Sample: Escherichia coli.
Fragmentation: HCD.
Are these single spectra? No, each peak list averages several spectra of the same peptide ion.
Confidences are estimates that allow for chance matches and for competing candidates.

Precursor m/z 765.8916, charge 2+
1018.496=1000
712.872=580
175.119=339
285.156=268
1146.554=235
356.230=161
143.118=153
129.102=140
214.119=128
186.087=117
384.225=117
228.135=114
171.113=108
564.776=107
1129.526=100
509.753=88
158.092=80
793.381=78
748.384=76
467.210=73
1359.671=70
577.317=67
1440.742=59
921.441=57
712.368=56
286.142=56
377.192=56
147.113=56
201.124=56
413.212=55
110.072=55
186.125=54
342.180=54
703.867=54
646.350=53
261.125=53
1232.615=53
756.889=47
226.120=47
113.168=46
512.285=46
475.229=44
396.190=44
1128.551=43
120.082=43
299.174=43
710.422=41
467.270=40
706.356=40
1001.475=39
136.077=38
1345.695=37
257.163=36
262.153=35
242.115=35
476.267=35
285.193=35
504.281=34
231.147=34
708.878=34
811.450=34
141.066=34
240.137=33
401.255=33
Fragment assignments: y_1 (175.119), y_4 (504.281), y_10 (1232.615), y_11 (1345.695), y_12^2 (708.878), b_2 (186.087), b_3 (299.174), b_4-H2O (396.190), a_2 (158.092), parent-H2O^2 (756.889)
Candidate: (cam)-GALDDEQLKESIR
Assignment confidence: 90%
Molecular formula: C63H107N19O25
Cleavages seen: 5 of 12
Protein: D-3-phosphoglycerate dehydrogenase (serA, P0A9T0)
Position in protein: 40-52
Residues whose order the peaks leave open: D4-K9, E10-I12